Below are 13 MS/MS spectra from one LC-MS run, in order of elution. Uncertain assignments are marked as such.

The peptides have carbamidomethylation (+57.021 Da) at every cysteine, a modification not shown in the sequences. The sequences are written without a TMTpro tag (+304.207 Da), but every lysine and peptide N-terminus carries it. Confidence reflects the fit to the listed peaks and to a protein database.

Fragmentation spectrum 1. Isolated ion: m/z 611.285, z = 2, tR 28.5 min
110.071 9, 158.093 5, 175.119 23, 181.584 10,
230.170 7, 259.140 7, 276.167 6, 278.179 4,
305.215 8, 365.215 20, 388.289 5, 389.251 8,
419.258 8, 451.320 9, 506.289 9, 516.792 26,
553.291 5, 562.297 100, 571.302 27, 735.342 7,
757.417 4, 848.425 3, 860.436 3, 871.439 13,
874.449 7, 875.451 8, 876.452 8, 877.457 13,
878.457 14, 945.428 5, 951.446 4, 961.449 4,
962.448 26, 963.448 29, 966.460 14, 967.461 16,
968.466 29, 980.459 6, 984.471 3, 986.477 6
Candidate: NSCS[Phospho]LTR
Match probability: 0.90
Alternative assignments: none
Explained peaks: 562.297 precursor-H3PO4²⁺ | 175.119 y(1) | 506.289 b(2) | 419.258 b(1) | 305.215 whole tag | 389.251 y(3) | 259.140 y(2)-NH3 | 735.342 b(4)-H3PO4 | 276.167 y(2) | 158.093 y(1)-NH3 | 848.425 b(5)-H3PO4

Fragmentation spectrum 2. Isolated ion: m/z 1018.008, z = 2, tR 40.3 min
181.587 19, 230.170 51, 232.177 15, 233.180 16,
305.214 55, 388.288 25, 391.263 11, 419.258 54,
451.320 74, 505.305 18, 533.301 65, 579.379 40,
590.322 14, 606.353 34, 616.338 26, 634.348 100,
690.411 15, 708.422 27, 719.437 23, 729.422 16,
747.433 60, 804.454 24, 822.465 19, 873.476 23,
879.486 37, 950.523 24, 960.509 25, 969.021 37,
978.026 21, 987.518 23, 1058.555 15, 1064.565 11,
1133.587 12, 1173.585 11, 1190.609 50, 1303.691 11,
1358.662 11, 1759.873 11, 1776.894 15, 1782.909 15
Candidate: NNTIGS[Phospho]NAGNEQK
Match probability: 0.99
Alternative assignments: none
Explained peaks: 634.348 b(3) | 451.320 y(1) | 533.301 b(2) | 747.433 b(4) | 305.214 whole tag | 419.258 b(1) | 1190.609 y(9)-H3PO4 | 579.379 y(2) | 969.021 precursor-H3PO4²⁺ | 879.486 y(5) | 606.353 a(3) | 708.422 y(3) | 616.338 b(3)-H2O | 804.454 b(5) | 950.523 y(6) | 873.476 b(6)-H3PO4 | 987.518 b(7)-H3PO4 | 719.437 a(4) | 822.465 y(4) | 505.305 a(2) | 729.422 b(4)-H2O | 690.411 y(3)-H2O | 1058.555 b(8)-H3PO4 | 1133.587 y(8)-H3PO4 | 1064.565 y(7) | 391.263 a(1) | 1303.691 y(10)-H3PO4 | 1358.662 b(11)-H3PO4

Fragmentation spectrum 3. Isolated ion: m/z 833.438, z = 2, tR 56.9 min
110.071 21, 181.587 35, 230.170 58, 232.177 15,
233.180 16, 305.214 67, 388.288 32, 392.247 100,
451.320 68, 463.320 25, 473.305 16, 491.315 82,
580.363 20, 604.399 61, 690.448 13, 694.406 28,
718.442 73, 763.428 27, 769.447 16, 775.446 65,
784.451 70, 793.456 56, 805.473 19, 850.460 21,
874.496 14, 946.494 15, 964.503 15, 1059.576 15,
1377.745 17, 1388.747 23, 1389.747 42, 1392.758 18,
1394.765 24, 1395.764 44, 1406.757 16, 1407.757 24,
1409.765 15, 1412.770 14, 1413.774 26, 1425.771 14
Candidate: SVLNSS[Phospho]NEK
Match probability: 0.99
Alternative assignments: none
Explained peaks: 392.247 b(1) | 491.315 b(2) | 718.442 b(4) | 784.451 precursor-H3PO4²⁺ | 451.320 y(1) | 305.214 whole tag | 604.399 b(3) | 694.406 y(3) | 763.428 y(4)-H3PO4 | 463.320 a(2) | 850.460 y(5)-H3PO4 | 580.363 y(2) | 805.473 b(5) | 473.305 b(2)-H2O | 964.503 y(6)-H3PO4 | 874.496 b(6)-H3PO4 | 690.448 a(4)

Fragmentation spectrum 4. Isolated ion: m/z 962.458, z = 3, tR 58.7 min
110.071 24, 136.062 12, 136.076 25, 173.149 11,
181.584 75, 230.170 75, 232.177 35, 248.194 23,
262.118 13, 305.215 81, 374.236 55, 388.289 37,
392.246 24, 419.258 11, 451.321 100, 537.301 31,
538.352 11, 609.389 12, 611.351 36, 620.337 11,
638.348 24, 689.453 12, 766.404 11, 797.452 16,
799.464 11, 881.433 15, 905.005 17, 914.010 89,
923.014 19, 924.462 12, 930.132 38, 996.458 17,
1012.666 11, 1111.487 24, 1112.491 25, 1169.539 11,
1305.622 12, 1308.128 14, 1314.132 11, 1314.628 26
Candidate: S[Phospho]YTQDDDYNEEEEKK
Match probability: 0.50
Alternative assignments: SYT[Phospho]QDDDYNEEEEKK - 0.50
The doubt is over which residue is modified.
Explained peaks (best match): 451.321 y(1) | 305.215 whole tag | 537.301 b(2)-H3PO4 | 136.076 imm(Y) | 1112.491 b(7)-H3PO4+i | 1111.487 b(7)-H3PO4 | 638.348 b(3)-H3PO4 | 996.458 b(6)-H3PO4 | 881.433 b(5)-H3PO4 | 1012.666 y(3) | 766.404 b(4)-H3PO4

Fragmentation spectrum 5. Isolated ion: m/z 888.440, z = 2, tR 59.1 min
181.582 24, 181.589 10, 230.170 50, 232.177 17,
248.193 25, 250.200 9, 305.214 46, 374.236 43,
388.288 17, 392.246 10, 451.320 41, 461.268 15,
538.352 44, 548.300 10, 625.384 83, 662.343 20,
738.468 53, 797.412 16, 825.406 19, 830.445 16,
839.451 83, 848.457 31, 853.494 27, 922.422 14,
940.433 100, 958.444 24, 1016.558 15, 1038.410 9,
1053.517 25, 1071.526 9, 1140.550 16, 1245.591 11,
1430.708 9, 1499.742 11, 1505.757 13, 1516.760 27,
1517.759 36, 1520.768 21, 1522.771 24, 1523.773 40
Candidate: SS[Phospho]SNYDISSK
Match probability: 0.55
Alternative assignments: SSS[Phospho]NYDISSK - 0.25; S[Phospho]SSNYDISSK - 0.15
The doubt is over which residue is modified.
Explained peaks (best match): 940.433 b(6)-H3PO4 | 625.384 y(3) | 839.451 precursor-H3PO4²⁺ | 738.468 y(4) | 305.214 whole tag | 538.352 y(2) | 451.320 y(1) | 853.494 y(5) | 1053.517 b(7)-H3PO4 | 662.343 b(4)-H3PO4 | 825.406 b(5)-H3PO4 | 1140.550 b(8)-H3PO4 | 1016.558 y(6) | 461.268 b(2)-H3PO4 | 392.246 b(1) | 548.300 b(3)-H3PO4 | 1038.410 b(6)

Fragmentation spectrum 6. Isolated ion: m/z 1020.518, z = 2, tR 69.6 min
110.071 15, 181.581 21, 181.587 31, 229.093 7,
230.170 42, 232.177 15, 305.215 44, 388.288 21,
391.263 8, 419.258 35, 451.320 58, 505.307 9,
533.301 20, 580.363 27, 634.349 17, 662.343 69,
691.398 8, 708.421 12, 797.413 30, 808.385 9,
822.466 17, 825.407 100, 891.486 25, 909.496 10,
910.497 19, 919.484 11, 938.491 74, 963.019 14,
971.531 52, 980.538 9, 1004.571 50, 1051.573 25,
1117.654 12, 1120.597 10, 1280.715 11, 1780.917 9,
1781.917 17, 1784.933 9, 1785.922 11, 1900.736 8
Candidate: NNEYILS[Phospho]NQEK
Match probability: 0.99
Alternative assignments: none
Explained peaks: 825.407 b(4) | 938.491 b(5) | 662.343 b(3) | 451.320 y(1) | 971.531 precursor-H3PO4²⁺ | 1004.571 y(6)-H3PO4 | 305.215 whole tag | 419.258 b(1) | 797.413 a(4) | 580.363 y(2) | 891.486 y(5)-H3PO4 | 1051.573 b(6) | 533.301 b(2) | 910.497 a(5) | 634.349 a(3) | 822.466 y(4) | 708.421 y(3) | 1117.654 y(7)-H3PO4 | 1280.715 y(8)-H3PO4 | 1120.597 b(7)-H3PO4 | 808.385 b(4)-NH3 | 505.307 a(2) | 691.398 y(3)-NH3 | 391.263 a(1)

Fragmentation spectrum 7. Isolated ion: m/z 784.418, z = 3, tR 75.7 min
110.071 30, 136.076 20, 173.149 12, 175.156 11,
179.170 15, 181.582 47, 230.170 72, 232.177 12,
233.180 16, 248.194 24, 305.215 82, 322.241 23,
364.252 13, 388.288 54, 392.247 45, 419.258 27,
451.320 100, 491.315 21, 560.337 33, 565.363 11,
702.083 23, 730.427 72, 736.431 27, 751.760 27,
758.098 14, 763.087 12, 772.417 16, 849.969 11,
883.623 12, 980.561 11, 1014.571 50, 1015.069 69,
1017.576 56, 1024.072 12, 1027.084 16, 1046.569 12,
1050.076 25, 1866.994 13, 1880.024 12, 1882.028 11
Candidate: SVS[Phospho]M[Oxidation]ELYEEKK
Match probability: 0.95
Alternative assignments: none
Explained peaks: 451.320 y(1) | 305.215 whole tag | 392.247 b(1) | 560.337 b(3)-H3PO4 | 751.760 precursor-H3PO4³⁺ | 491.315 b(2) | 136.076 imm(Y) | 364.252 a(1) | 763.087 precursor-CH4SO³⁺ | 883.623 y(2)

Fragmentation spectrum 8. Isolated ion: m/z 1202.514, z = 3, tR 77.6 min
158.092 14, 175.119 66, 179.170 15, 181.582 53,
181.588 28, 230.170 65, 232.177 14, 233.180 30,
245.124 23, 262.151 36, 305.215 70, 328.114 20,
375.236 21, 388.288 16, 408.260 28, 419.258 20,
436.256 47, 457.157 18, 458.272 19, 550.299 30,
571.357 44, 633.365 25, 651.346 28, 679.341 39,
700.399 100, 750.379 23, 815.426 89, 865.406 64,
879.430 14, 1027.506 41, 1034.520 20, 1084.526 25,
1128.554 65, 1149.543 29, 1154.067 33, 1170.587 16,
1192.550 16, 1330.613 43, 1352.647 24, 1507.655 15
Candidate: MNEADS[Phospho]ADSDDEKDSDTPDDELM[Oxidation]ISR
Match probability: 0.60
Alternative assignments: MNEADSADS[Phospho]DDEKDSDTPDDELM[Oxidation]ISR - 0.20; MNEADSADSDDEKDS[Phospho]DTPDDELM[Oxidation]ISR - 0.10
The doubt is over which residue is modified.
Explained peaks (best match): 700.399 y(6)-CH4SO | 815.426 y(7)-CH4SO | 305.215 whole tag | 175.119 y(1) | 1128.554 y(10)-CH4SO | 865.406 b(5) | 436.256 b(1) | 571.357 y(5)-CH4SO | 1330.613 y(12)-CH4SO | 1027.506 y(9)-CH4SO | 679.341 b(3) | 262.151 y(2) | 550.299 b(2) | 651.346 a(3) | 408.260 a(1) | 245.124 y(2)-NH3 | 750.379 b(4) | 375.236 y(3) | 328.114 PDD internal | 458.272 y(4)-CH4SO | 457.157 PDDE internal | 1192.550 y(10) | 879.430 y(7) | 158.092 y(1)-NH3

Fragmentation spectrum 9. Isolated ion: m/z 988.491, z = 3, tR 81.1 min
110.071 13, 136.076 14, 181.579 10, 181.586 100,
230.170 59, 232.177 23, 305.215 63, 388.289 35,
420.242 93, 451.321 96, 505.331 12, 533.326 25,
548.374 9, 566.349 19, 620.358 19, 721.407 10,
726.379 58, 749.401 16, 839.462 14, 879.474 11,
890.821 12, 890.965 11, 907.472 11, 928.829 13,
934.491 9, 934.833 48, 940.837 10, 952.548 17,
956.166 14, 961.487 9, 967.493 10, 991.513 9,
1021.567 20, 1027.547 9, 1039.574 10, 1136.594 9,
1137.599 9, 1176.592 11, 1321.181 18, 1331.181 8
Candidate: DISEGTM[Oxidation]NKEDS[Phospho]LICDK
Match probability: 0.98
Alternative assignments: none
Explained peaks: 451.321 y(1) | 420.242 b(1) | 305.215 whole tag | 726.379 y(3) | 533.326 b(2) | 1021.567 y(6)-H3PO4 | 566.349 y(2) | 620.358 b(3) | 952.548 y(5) | 749.401 b(4) | 839.462 y(4) | 505.331 a(2) | 907.472 b(6) | 879.474 a(6) | 721.407 a(4) | 1137.599 y(7)-H3PO4+i | 1136.594 y(7)-H3PO4

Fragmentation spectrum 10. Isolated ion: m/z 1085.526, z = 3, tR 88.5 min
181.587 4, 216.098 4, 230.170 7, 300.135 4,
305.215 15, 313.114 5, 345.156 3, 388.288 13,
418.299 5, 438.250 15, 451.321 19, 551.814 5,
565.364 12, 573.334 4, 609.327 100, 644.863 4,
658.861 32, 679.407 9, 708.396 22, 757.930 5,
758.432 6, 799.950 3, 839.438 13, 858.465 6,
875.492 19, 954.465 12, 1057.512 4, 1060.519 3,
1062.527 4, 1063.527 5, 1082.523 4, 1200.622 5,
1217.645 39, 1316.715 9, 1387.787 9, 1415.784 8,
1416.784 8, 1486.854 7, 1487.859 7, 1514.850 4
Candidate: IRGEDINDVVVTNES[Phospho]FQDCNNK
Match probability: 0.75
Alternative assignments: IRGEDINDVVVT[Phospho]NESFQDCNNK - 0.25
The doubt is over which residue is modified.
Explained peaks (best match): 609.327 b(8)²⁺ | 1217.645 b(8) | 658.861 b(9)²⁺ | 708.396 b(10)²⁺ | 875.492 b(5) | 451.321 y(1) | 305.215 whole tag | 438.250 b(5)²⁺ | 839.438 y(4) | 565.364 y(2) | 954.465 y(5) | 1316.715 b(9) | 1387.787 a(10) | 679.407 y(3) | 1416.784 b(10)+i | 1415.784 b(10) | 1487.859 a(11)+i | 1486.854 a(11) | 858.465 b(5)-NH3 | 758.432 b(11)²⁺+i | 1200.622 b(8)-NH3 | 757.930 b(11)²⁺ | 551.814 b(7)²⁺ | 418.299 b(1) | 1082.523 y(6) | 216.098 TN internal | 1514.850 b(11)

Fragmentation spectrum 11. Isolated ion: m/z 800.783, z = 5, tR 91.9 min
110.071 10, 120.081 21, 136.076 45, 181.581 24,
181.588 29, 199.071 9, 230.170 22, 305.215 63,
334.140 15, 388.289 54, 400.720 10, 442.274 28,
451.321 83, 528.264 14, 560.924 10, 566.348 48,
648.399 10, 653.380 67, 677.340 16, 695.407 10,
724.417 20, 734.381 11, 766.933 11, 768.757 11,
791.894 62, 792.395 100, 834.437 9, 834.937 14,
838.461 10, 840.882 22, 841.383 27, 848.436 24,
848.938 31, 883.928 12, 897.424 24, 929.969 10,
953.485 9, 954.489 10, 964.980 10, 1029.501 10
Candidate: HLEDLERSNS[Phospho]DIYSES[Phospho]QKFDNASDK
Match probability: 0.30
Alternative assignments: HLEDLERS[Phospho]NSDIYSES[Phospho]QKFDNASDK - 0.25; HLEDLERSNS[Phospho]DIYS[Phospho]ESQKFDNASDK - 0.25; HLEDLERS[Phospho]NSDIYS[Phospho]ESQKFDNASDK - 0.20
The doubt is over which residue is modified.
Explained peaks (best match): 792.395 b(11)-H3PO4²⁺+i | 451.321 y(1) | 653.380 y(3) | 305.215 whole tag | 791.894 b(11)-H3PO4²⁺ | 566.348 y(2) | 136.076 imm(Y) | 848.938 b(12)-H3PO4²⁺+i | 442.274 b(1) | 841.383 b(11)²⁺+i | 848.436 b(12)-H3PO4²⁺ | 897.424 b(12)²⁺ | 840.882 b(11)²⁺ | 120.081 imm(F) | 724.417 y(4) | 734.381 b(10)-H3PO4²⁺ | 766.933 y(8)²⁺ | 560.924 b(11)³⁺ | 929.969 b(13)-H3PO4²⁺ | 695.407 KFD internal | 954.489 y(6)+i | 838.461 y(5) | 110.071 imm(H) | 953.485 y(6)

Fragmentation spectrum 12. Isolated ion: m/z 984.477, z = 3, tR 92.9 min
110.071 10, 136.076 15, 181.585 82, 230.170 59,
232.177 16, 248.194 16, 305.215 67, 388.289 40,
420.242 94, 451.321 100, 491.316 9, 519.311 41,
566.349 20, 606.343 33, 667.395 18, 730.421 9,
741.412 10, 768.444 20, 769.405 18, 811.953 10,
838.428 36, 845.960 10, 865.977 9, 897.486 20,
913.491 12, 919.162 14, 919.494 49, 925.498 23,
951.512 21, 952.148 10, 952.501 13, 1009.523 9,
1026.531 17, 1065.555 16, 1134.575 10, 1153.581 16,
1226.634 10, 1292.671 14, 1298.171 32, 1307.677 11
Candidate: DVSYS[Phospho]INS[Phospho]YKEETTDK
Match probability: 0.90
Alternative assignments: DVSYS[Phospho]INSY[Phospho]KEETTDK - 0.05
The doubt is over which residue is modified.
Explained peaks (best match): 451.321 y(1) | 420.242 b(1) | 305.215 whole tag | 519.311 b(2) | 838.428 b(5)-H3PO4 | 606.343 b(3) | 951.512 b(6)-H3PO4 | 566.349 y(2) | 897.486 y(5) | 768.444 y(4) | 667.395 y(3) | 769.405 b(4) | 1026.531 y(6) | 1065.555 b(7)-H3PO4 | 136.076 imm(Y) | 845.960 y(9)-H3PO4²⁺ | 741.412 a(4) | 491.316 a(2)

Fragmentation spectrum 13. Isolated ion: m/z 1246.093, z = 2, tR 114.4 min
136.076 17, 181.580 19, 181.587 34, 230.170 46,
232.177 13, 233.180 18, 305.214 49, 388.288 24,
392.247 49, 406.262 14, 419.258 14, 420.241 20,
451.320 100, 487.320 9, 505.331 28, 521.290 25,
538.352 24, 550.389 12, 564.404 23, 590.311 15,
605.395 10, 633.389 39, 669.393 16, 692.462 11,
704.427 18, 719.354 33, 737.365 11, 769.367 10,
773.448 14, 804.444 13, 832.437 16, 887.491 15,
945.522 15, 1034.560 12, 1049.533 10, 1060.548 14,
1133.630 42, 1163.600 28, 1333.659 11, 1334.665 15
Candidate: TDS[Phospho]EILDGLDYSEMSK
Match probability: 0.99
Alternative assignments: none
Explained peaks: 451.320 y(1) | 305.214 whole tag | 719.354 b(4)-H3PO4 | 521.290 b(2) | 538.352 y(2) | 136.076 imm(Y) | 832.437 b(5)-H3PO4 | 669.393 y(3) | 590.311 b(3)-H3PO4 | 945.522 b(6)-H3PO4 | 1334.665 y(9)+i | 1060.548 b(7)-H3PO4 | 406.262 b(1) | 1333.659 y(9)

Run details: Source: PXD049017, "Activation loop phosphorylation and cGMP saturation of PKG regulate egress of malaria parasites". Taxon: Plasmodium falciparum 3D7. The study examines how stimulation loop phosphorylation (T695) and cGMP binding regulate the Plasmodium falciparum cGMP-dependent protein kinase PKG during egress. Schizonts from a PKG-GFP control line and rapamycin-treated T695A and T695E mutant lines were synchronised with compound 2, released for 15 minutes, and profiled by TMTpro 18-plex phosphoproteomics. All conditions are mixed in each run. The sample: strain: 3D7; material: schizonts; treatment: compound 2 for 2 h then washout for 15 min; extract: phosphopeptides (SMOAC TiO2 and Fe-NTA), high pH reversed-phase fraction; tmt mix: PKG-GFP control, pkg T695A and pkg T695E lines (rapamycin treated), 3 biological x 2 technical replicates; fraction: 4. The sample was digested using trypsin. MS instrument: Orbitrap Eclipse | fragmentation: HCD.